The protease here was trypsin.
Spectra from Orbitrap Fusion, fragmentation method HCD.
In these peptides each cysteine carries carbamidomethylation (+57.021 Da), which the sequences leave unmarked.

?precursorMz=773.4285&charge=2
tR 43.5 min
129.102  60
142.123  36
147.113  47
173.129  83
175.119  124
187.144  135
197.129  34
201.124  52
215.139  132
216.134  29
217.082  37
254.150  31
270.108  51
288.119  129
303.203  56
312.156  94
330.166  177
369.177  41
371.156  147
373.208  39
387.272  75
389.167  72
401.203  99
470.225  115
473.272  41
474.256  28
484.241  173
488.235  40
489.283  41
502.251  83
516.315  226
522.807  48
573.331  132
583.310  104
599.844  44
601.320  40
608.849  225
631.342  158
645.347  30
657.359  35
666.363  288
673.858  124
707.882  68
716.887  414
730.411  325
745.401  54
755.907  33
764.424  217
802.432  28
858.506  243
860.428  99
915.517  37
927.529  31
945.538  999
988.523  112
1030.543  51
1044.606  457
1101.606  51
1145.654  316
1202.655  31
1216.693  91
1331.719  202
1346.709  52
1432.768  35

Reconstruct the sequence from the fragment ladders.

The precursor ion (m/z 773.4285, charge 2+) has a neutral mass of 1544.842 Da.

In the y series, reading runs from the C-terminus and begins at water plus a proton (19.018):
y1 175.119: +156.101 = R
y3 387.272: +212.153 = a gap consistent with L/I + V
y4 516.315: +129.043 = E
y5 631.342: +115.027 = D
y6 730.411: +99.069 = V
y7 858.506: +128.095 = K
y8 945.538: +87.032 = S
y9 1044.606: +99.068 = V
y10 1145.654: +101.048 = T
y11 1216.693: +71.039 = A
y12 1331.719: +115.026 = D
y13 1432.768: +101.049 = T
Gap between the last y ion and the whole peptide (MH+): 113.08 = L/I

Stepping through the b ions from the N-terminus, beginning from a proton (1.007):
b2 215.139: +214.132 = a gap consistent with L/I + T
b3 330.166: +115.027 = D
b4 401.203: +71.037 = A
b5 502.251: +101.048 = T
b6 601.320: +99.069 = V
b 915.517: +314.197 = an unresolved gap
b 1030.543: +115.026 = D

These steps get as far as LTDATVSKVDE[gap 212.153]R, leaving the gaps open. Each L may be isoleucine.

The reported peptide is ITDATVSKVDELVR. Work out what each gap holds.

212.153 = LV (calculated 212.152)
The whole peptide comes to 1544.841 Da, against 1544.842 measured.

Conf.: 99%
Marked peaks: 173.13 -> TV-CO internal | 175.12 -> y(1) | 187.14 -> a(2) | 197.13 -> b(2)-H2O | 201.12 -> TV internal | 215.14 -> b(2) | 216.13 -> SK internal | 217.08 -> TD internal | 270.11 -> TDA-H2O internal | 288.12 -> TDA internal | 312.16 -> b(3)-H2O | 330.17 -> b(3) | 373.21 -> a(4) | 387.27 -> y(3) | 389.17 -> TDAT internal | 401.20 -> b(4) | 473.27 -> y(8)++ | 474.26 -> a(5) | 484.24 -> b(5)-H2O | 502.25 -> b(5) | 516.32 -> y(4) | 522.81 -> y(9)++ | 573.33 -> y(10)++ | 583.31 -> b(6)-H2O | 599.84 -> y(11)-H2O++ | 601.32 -> b(6) | 608.85 -> y(11)++ | 631.34 -> y(5) | 657.36 -> y(12)-H2O++ | 666.36 -> y(12)++ | 707.88 -> y(13)-H2O++ | 716.89 -> y(13)++ | 730.41 -> y(6) | 764.42 -> precursor-H2O++ | 858.51 -> y(7) | 915.52 -> b(9) | 927.53 -> y(8)-H2O | 945.54 -> y(8) | 1030.54 -> b(10) | 1044.61 -> y(9) | 1145.65 -> y(10) | 1216.69 -> y(11) | 1331.72 -> y(12) | 1432.77 -> y(13)